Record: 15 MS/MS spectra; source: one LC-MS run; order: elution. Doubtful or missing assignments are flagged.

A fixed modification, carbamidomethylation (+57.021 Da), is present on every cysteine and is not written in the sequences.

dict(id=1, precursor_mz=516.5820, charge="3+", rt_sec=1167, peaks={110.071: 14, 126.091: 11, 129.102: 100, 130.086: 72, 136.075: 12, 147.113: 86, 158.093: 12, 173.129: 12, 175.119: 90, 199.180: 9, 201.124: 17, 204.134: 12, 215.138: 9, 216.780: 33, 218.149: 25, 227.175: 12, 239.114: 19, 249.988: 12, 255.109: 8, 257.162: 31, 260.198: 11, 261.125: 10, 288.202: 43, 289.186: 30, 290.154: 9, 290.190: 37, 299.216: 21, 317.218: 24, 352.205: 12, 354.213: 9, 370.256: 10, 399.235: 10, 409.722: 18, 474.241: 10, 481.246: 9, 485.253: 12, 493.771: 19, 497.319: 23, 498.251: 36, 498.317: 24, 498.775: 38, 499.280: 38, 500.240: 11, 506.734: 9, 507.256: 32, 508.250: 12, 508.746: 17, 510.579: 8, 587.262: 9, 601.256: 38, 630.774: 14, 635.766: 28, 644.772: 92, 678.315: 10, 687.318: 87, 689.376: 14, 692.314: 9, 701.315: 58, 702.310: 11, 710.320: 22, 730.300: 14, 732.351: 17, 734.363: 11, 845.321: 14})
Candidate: AEREDEDREASLK (probable, 90%)
Observed mass: 1546.724 Da; Order taken from the database: A1-D5, R8-S11
Ions assigned:
129.10  y1-H2O
130.09  y1-NH3
147.11  y1
201.12  y4-NH3++
260.20  y2
352.21  y6++
409.72  y7++
474.24  y8++
510.58  parent-H2O+++
601.26  b5
635.77  b11-H2O++
644.77  b11++
692.31  b12-H2O++
701.32  b12++
730.30  b6
845.32  b7

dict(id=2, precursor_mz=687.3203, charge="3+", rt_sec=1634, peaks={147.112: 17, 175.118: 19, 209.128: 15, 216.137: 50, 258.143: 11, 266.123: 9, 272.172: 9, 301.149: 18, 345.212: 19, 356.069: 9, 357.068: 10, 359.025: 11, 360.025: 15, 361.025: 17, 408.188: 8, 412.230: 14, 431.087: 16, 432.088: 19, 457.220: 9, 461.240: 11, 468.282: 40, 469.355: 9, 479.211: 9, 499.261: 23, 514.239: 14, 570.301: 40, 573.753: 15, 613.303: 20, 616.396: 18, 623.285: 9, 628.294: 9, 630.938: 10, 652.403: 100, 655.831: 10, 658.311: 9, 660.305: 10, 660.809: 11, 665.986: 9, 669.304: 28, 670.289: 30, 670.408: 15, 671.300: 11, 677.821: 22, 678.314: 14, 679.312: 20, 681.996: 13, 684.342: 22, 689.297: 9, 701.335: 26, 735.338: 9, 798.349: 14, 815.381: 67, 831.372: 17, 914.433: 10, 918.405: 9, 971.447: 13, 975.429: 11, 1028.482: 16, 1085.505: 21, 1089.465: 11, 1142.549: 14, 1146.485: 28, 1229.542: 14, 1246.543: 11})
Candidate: AFTHGVAM[Oxidation]SGGGGVNMASHQK (secure, 99%)
Observed mass: 2058.939 Da; Order taken from the database: A1-H4, H19-Q20
Ions assigned:
147.11  y1
258.14  y2-NH3
408.19  y7++
412.23  y3
457.22  b4
479.21  b10-H2O++
499.26  y4
514.24  b5
570.30  y5
573.75  b13++
613.30  b6
623.29  b14++
665.99  parent-CH4SO+++
671.30  b15-H2O++
684.34  b7
701.34  y6
798.35  y7-NH3
815.38  y7
831.37  b8
914.43  y8
918.41  b9
971.45  y9
975.43  b10
1028.48  y10
1085.51  y11
1089.47  b12
1142.55  y12
1146.49  b13
1229.54  y13

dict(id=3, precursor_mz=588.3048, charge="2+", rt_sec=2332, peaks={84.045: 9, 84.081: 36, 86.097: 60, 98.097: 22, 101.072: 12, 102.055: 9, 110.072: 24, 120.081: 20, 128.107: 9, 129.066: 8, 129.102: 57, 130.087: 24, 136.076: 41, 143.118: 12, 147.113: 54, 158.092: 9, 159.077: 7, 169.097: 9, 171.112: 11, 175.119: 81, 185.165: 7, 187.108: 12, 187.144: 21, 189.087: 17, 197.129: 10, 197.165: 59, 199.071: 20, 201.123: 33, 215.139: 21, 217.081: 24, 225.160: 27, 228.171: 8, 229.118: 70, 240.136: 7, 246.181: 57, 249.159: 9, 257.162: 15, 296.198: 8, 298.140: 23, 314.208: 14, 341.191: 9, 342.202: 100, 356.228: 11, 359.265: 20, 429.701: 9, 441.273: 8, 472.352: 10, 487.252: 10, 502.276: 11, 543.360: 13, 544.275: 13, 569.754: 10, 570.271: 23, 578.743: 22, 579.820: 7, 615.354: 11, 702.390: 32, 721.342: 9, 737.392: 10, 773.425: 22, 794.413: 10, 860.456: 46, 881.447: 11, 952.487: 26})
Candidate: DTVSASLQQAR (secure, 99%)
Observed mass: 1174.595 Da; Order taken from the database: D1-T2, Q8-A10
Ions assigned:
84.05  imm Q-NH3
86.10  imm L/I
101.07  imm Q
158.09  y1-NH3
175.12  y1
189.09  a2
199.07  b2-H2O
217.08  b2
298.14  b3-H2O
502.28  y4
615.35  y5
702.39  y6
773.43  y7
860.46  y8

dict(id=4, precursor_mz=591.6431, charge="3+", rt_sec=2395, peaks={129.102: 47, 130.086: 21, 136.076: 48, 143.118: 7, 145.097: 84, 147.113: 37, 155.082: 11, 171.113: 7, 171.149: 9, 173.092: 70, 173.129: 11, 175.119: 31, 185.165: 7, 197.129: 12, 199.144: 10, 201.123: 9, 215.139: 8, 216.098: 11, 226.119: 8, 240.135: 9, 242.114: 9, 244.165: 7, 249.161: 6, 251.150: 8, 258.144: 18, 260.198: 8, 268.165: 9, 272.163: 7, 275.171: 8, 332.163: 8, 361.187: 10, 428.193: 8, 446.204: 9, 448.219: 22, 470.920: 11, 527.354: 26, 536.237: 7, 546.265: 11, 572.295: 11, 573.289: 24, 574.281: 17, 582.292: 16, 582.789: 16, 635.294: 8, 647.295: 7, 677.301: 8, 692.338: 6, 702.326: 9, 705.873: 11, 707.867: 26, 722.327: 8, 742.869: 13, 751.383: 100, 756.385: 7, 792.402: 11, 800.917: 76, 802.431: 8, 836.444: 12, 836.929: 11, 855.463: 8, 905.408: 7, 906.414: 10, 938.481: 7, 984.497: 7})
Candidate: TAVSAQLRAEVEENQK (probable, 90%)
Observed mass: 1771.907 Da; Order taken from the database: A5-V11, E12-N14
Ions assigned:
129.10  y1-H2O
130.09  y1-NH3
143.12  int AV-CO
145.10  a2
147.11  y1
155.08  b2-H2O
171.11  int AV
173.09  b2
244.17  a3
258.14  y2-NH3
272.16  b3
275.17  y2
647.30  y5
707.87  y12++
742.87  y13-NH3++
751.38  y13++
792.40  y14-NH3++
800.92  y14++
836.44  y15++

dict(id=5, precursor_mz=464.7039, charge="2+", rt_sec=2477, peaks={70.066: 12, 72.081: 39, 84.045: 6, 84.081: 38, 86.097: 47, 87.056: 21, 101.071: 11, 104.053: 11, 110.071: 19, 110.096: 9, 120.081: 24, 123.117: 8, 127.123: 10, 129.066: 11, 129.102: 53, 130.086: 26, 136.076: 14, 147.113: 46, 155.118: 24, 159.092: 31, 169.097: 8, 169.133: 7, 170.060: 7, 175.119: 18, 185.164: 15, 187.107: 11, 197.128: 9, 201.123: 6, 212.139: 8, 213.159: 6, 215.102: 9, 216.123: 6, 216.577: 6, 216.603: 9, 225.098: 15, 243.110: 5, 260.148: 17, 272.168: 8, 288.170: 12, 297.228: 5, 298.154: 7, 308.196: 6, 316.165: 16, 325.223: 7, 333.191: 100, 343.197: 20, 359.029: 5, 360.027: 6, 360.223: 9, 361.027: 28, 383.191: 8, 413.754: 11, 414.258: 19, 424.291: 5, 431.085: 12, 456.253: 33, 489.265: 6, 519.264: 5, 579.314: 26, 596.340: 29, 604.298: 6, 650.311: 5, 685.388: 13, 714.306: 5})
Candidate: VDM[Oxidation]NFMR (uncertain, 50%); else VDMNFM[Oxidation]R (outside chance, 30%)
The doubt is over which residue is modified.
Observed mass: 927.393 Da
Ions assigned, assuming the first:
72.08  imm V
87.06  imm N
104.05  imm M
120.08  imm F
175.12  y1
187.11  a2
215.10  b2
650.31  y5-CH4SO
714.31  y5

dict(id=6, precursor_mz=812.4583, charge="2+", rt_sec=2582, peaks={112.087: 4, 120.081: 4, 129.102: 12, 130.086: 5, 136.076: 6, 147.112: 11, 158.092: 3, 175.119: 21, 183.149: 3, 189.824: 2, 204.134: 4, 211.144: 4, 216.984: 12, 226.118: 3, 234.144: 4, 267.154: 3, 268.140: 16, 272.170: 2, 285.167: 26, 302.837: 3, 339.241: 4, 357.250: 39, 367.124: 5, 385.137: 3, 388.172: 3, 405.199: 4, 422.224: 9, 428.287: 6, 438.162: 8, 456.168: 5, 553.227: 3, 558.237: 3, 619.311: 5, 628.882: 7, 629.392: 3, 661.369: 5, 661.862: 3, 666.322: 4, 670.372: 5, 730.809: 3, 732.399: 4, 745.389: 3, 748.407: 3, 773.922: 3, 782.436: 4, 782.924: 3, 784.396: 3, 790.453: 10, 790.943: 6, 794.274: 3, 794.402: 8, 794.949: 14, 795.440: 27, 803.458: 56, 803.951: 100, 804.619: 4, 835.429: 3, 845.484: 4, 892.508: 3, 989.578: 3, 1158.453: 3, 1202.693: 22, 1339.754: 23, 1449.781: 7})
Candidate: QRHPFLLLGTTANR (probable, 90%)
Observed mass: 1622.902 Da; Order taken from the database: Q1-R2, P4-L6, G9-N13
Ions assigned:
112.09  imm R-NH3
120.08  imm F
158.09  y1-NH3
175.12  y1
267.15  b2-H2O
268.14  b2-NH3
285.17  b2
405.20  b3-NH3
422.22  b3
619.31  y6
661.37  y12-H2O++
661.86  y12-NH3++
670.37  y12++
732.40  y7
803.46  parent-H2O++
803.95  parent-NH3++
845.48  y8
892.51  b7
1202.69  y11
1339.75  y12
1449.78  b13

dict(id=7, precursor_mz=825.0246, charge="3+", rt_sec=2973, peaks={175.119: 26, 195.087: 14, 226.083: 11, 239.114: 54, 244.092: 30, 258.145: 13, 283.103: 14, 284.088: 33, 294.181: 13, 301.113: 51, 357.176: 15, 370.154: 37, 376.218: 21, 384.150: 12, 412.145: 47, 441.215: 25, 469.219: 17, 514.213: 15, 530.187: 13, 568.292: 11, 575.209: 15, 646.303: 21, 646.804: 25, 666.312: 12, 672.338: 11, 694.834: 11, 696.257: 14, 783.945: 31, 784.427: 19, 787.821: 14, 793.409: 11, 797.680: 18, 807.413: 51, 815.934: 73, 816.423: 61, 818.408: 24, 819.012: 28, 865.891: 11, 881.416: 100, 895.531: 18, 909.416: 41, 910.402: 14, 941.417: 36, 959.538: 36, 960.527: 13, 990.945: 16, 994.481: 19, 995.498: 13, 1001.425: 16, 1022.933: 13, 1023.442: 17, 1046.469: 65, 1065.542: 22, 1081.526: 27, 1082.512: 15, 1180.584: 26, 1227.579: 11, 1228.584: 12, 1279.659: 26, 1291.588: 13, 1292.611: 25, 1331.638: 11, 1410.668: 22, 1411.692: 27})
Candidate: QGDQYSCM[Oxidation]VGHEALPM[Oxidation]NFTQK (probable, 90%)
Observed mass: 2472.052 Da; Order taken from the database: Q1-D3, Q4-Y5, S6-V9, H11-E12, A13-L14, P15-F18, T19-K21
Ions assigned:
258.15  y2-NH3
283.10  b3-H2O
284.09  b3-NH3
301.11  b3
376.22  y3
412.15  b4-NH3
441.22  y7++
575.21  b5-NH3
694.83  y12++
696.26  b12-NH3++
787.82  b14-H2O++
819.01  parent-H2O+++
881.42  y7
909.42  y16-CH4SO++
941.42  y16++
1065.54  y9
1331.64  y11
Further peaks fit a co-eluting peptide: THMVVSNTLEDFQK (2+), giving b2 239.11, b3 370.15, b4 469.22, b5 568.29, y5 666.31, y8 994.48, y10 1180.58

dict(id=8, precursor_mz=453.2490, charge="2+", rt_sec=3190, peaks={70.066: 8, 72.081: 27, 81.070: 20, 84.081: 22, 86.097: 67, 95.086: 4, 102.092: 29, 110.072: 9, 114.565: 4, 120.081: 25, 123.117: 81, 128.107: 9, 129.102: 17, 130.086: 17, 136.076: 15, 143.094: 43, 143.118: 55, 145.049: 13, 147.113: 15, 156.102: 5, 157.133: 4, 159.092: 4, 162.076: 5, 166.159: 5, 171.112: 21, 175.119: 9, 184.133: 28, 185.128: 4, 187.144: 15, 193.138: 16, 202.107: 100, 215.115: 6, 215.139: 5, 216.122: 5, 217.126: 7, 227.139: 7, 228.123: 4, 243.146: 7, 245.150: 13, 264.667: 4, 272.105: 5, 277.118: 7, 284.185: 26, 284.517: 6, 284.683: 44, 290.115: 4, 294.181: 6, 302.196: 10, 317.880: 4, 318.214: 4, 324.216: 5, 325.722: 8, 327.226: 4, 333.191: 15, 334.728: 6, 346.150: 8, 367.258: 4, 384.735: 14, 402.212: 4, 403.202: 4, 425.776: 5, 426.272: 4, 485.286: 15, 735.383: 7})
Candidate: AVASMIWK (probable, 90%)
Observed mass: 904.483 Da; Order taken from the database: A1-V2, A3-I6
Ions assigned:
72.08  imm V
84.08  imm K-NH3
86.10  imm L/I
129.10  y1-H2O
130.09  y1-NH3
143.12  a2
147.11  y1
159.09  imm W
171.11  b2
272.11  int ASM-H2O
290.12  int ASM
333.19  y2
403.20  int ASMI
735.38  y6

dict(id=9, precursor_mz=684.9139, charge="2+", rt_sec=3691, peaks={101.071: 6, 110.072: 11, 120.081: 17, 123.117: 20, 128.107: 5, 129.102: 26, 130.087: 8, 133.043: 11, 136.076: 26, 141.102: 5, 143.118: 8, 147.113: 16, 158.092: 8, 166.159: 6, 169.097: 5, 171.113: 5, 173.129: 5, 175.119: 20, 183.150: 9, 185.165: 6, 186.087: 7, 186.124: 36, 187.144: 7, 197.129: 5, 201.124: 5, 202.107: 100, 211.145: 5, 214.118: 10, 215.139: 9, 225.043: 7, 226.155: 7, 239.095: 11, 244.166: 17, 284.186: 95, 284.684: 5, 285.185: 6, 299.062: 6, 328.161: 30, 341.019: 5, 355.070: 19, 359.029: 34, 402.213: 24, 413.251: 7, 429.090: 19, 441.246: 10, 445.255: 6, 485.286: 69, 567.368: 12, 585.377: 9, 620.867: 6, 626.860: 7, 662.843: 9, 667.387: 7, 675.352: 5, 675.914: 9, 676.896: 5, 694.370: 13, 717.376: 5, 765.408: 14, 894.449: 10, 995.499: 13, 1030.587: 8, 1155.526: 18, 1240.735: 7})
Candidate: KPIQDLLLSSVR (probable, 90%)
Observed mass: 1367.813 Da; Order taken from the database: Q4-V11
Ions assigned:
101.07  imm Q
158.09  y1-NH3
175.12  y1
226.16  b2
620.87  y11++
675.91  parent-H2O++
1030.59  y9
1240.74  y11
Further peaks fit a co-eluting peptide: NVCTEAGMFAIR (2+), giving b2 214.12, y6 694.37, y7 765.41, y8 894.45, y9 995.50, y10 1155.53

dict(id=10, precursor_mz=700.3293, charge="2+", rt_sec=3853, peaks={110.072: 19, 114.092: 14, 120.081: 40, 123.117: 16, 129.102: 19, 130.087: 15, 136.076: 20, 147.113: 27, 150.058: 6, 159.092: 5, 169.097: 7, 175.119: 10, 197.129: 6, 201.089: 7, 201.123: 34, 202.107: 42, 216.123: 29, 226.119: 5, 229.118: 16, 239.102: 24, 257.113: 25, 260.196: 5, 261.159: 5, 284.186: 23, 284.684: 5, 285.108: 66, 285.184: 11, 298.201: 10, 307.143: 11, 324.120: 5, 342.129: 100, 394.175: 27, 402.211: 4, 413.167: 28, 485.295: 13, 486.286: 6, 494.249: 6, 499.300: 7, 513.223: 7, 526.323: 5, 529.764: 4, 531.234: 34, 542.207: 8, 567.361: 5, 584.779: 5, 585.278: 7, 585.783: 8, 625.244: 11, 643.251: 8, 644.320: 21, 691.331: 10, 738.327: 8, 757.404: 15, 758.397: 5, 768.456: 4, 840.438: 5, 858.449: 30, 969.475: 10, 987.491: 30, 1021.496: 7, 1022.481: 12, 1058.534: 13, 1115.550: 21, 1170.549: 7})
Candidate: DPEAEEPLWASR (probable, 90%)
Observed mass: 1398.644 Da; Order taken from the database: D1-E3, E6-S11
Ions assigned:
159.09  imm W
175.12  y1
324.12  b3-H2O
342.13  b3
413.17  b4
494.25  y8++
529.76  y9++
542.21  b5
585.28  y10-H2O++
585.78  y10-H2O++ isotope
840.44  y7-H2O
858.45  y7
969.48  y8-H2O
987.49  y8
1058.53  y9
1170.55  y10-NH3

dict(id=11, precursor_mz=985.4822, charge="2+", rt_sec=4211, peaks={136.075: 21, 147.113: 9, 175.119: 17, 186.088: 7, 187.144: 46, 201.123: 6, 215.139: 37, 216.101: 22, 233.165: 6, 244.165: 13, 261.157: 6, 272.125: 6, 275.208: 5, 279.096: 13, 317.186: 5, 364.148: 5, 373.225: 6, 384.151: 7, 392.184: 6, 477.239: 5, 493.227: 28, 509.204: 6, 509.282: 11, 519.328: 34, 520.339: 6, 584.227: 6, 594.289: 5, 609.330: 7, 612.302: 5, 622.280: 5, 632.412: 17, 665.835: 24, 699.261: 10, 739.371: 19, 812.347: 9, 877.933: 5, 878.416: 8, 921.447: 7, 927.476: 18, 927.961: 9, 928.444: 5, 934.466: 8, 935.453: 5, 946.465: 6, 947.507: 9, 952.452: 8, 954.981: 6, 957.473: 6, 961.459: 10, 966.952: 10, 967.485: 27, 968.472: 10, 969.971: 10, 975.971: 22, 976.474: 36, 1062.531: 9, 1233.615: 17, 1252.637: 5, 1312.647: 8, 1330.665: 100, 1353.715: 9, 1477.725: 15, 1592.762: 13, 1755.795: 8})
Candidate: TLYDFPGNDAEDLPFKK (secure, 99%)
Observed mass: 1968.950 Da; Order taken from the database: T1-L2, G7-N8, A10-D12, P14-F15
Ions assigned:
136.08  imm Y
147.11  y1
187.14  a2
215.14  b2
275.21  y2
279.10  int YD
373.23  int PFK
384.15  int PGND
392.18  int LYD
493.23  b4
519.33  y4
584.23  int PGNDAE
622.28  b5-H2O
632.41  y5
665.84  y12++
739.37  y13++
878.42  y15++
947.51  y8
976.47  parent-H2O++
1062.53  y9
1233.62  y11
1312.65  y12-H2O
1330.67  y12
1477.73  y13
1592.76  y14
1755.80  y15

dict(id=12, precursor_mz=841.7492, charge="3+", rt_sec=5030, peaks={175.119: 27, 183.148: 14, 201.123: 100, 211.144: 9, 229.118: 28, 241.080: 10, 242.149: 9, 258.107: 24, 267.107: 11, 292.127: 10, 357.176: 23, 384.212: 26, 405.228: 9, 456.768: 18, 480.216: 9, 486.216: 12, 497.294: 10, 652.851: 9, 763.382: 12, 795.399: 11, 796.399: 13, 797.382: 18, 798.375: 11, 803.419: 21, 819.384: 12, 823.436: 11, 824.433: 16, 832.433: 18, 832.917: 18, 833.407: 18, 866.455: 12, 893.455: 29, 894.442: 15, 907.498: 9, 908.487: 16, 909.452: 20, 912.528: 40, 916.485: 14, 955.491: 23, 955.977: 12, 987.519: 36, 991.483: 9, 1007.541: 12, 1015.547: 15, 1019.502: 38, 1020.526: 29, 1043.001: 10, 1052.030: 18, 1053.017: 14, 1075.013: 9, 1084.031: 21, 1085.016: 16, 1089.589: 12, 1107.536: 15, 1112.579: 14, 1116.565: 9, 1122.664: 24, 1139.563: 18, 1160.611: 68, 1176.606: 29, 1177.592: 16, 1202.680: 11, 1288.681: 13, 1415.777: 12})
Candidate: DIQEGADM[Oxidation]LM[Oxidation]VKPGLPYLDMVR (probable, 85%)
Observed mass: 2522.226 Da; Order taken from the database: D1-I2, G5-A6, D7-K12, P13-L15, Y17-D19, M20-V21
Ions assigned:
175.12  y1
201.12  a2
229.12  b2
258.11  int EGA
357.18  b3
405.23  y3
486.22  b4
796.40  y6
893.46  y7
955.49  y16++
1019.50  y18++
1052.03  y19-CH4SO++
1084.03  y19++
1160.61  y10

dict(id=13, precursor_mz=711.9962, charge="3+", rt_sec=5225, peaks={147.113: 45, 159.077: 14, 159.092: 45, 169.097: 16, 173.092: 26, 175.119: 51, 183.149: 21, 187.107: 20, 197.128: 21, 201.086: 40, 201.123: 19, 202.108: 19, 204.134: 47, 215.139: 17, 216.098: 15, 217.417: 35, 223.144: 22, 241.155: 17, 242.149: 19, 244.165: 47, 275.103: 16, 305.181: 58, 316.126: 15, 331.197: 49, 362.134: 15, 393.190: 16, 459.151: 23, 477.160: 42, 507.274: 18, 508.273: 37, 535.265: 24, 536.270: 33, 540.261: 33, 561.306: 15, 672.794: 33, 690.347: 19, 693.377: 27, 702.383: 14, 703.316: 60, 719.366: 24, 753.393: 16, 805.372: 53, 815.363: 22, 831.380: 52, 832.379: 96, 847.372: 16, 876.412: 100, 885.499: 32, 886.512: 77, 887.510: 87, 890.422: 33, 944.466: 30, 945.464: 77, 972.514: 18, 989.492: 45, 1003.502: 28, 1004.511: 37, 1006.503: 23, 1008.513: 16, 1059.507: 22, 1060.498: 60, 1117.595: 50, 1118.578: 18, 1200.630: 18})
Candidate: AELGNSGDWSQIADEVMSPK (probable, 90%)
Observed mass: 2132.967 Da; Order taken from the database: A1-E2, L3-Q11, V16-M17
Ions assigned:
147.11  y1
159.09  imm W
173.09  a2
201.09  b2
244.17  y2
316.13  int GNSG
331.20  y3
561.31  y5
690.35  y6
805.37  y7
876.41  y8
989.49  y9

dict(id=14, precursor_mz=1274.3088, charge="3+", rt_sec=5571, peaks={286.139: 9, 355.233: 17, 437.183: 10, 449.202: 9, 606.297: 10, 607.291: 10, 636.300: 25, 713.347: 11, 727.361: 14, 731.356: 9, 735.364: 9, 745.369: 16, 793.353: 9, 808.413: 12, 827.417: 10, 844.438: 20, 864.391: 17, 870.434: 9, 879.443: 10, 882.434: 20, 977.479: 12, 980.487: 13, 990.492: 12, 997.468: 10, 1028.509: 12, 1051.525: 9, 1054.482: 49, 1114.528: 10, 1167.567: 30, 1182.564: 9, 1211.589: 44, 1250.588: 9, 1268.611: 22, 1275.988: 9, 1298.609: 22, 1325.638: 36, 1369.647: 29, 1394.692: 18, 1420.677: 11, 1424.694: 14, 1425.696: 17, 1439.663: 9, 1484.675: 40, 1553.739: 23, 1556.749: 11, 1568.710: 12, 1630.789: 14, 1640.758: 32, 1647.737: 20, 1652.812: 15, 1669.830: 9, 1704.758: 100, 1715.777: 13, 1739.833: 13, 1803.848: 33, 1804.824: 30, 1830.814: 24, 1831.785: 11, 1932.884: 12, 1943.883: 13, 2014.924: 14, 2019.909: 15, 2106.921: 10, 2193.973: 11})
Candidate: EGVYITEEIHNTGLLSALDLVEVNPHLATSEEEAK (probable, 90%)
Observed mass: 3819.905 Da; Order taken from the database: E1-V3, I5-L14, S16-D19, T29-K35
Ions assigned:
286.14  b3
449.20  b4
606.30  y11++
793.35  y7
864.39  y8
870.43  b16-NH3++
977.48  y9
1028.51  b19++
1114.53  y10
1211.59  y11
1325.64  y12
1424.69  y13
1425.70  y13 isotope
1553.74  y14
1556.75  b14
1652.81  y15
1669.83  b15
1739.83  b16-NH3
Further peaks fit a co-eluting peptide: ILQSSSEVGYDAMLGDFVNM[Oxidation]VEK (2+), giving b3 355.23, y5 636.30, y6 735.36, b7 745.37, b8 844.44, y7 882.43, y8 997.47, y9 1054.48, y10 1167.57, b12 1250.59, y11 1298.61, y12 1369.65, y13 1484.68, y14 1647.74, y15 1704.76, y18 2019.91, y19 2106.92, y20 2193.97

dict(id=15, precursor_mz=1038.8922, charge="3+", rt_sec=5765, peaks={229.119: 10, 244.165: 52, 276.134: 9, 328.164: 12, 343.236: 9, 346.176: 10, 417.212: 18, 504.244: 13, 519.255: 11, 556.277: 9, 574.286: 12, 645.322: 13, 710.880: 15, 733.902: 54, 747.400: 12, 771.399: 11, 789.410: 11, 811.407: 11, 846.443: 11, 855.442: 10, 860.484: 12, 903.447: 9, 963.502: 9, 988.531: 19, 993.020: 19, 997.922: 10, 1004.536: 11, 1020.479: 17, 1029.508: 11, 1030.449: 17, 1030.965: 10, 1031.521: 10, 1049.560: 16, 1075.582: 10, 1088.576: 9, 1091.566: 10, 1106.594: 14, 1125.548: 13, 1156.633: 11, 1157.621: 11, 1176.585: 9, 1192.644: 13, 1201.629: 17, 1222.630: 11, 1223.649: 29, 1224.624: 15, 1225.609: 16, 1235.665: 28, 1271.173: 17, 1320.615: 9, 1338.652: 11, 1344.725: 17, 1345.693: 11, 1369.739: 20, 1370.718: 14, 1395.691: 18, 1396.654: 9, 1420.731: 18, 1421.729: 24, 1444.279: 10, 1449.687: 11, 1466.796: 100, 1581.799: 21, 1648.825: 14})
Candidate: LDPTFASATLLFQKDPPANVQLFQEVPK (secure, 99%)
Observed mass: 3113.655 Da; Order taken from the database: L1-D2, P3-T4, S7-A8, T9-L10, F12-K14, P17-V20, F23-E25, P27-K28
Ions assigned:
229.12  b2
244.17  y2
276.13  int FQ
328.16  int PTF-H2O
343.24  y3
346.18  int PTF
417.21  int PTFA
504.24  int FQEV
519.26  int FQKD
556.28  b5-H2O
574.29  b5
645.32  b6
733.90  y13++
747.40  y6
846.44  y15-H2O++
860.48  y7
988.53  y8
993.02  y17++
1049.56  y18++
1156.63  y20++
1235.67  y22++
1271.17  y23++
1344.73  y24++
1369.74  y12
1466.80  y13
1581.80  y14

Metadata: Origin (species): Mus musculus. Conditions of this sample: strain: C57BL/6; material: jejunum enterocytes. Enzyme: trypsin. Fragment ions were generated by HCD.